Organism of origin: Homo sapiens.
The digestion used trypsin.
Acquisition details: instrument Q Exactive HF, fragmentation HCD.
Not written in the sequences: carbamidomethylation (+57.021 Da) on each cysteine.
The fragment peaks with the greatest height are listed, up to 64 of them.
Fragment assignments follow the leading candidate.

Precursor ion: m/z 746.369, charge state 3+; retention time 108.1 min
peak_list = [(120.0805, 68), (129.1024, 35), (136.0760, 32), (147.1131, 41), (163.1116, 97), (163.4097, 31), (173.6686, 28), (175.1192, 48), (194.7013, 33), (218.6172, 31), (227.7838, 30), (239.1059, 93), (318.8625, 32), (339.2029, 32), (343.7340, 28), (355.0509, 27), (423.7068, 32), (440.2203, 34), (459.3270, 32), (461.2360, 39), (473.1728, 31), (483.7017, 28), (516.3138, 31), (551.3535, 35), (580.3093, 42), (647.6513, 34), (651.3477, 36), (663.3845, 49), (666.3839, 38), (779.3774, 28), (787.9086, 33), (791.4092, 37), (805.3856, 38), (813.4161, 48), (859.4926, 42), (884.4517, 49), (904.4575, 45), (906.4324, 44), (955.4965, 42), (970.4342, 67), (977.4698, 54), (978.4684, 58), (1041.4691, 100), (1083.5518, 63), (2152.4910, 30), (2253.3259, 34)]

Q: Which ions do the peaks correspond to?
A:
175.1192,y1 +R
580.3093,y4 +YIE
651.3477,y5 +A
970.4342,y8 +DGM(+15.99)
1041.4691,y9 +A
339.2029,b3 +LPQ
551.3535,b5 +LV
666.3839,b6 +D
813.4161,b7 +M(+15.99)
884.4517,b8 +A
955.4965,b9 +A
1083.5518,b10 +Q
791.4092,y7-CH4SO
906.4324,y8-CH4SO
977.4698,y9-CH4SO
136.0760,immonium Y
978.4684,y9-CH4SO M+1

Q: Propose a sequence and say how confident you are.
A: LPQLVDM(+15.99)AAQIADGM(+15.99)AYIER (prob. 98%)

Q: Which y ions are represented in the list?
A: y1, y4, y5, y8 and y9.

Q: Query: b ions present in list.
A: b3, b5, b6, b7, b8, b9 and b10.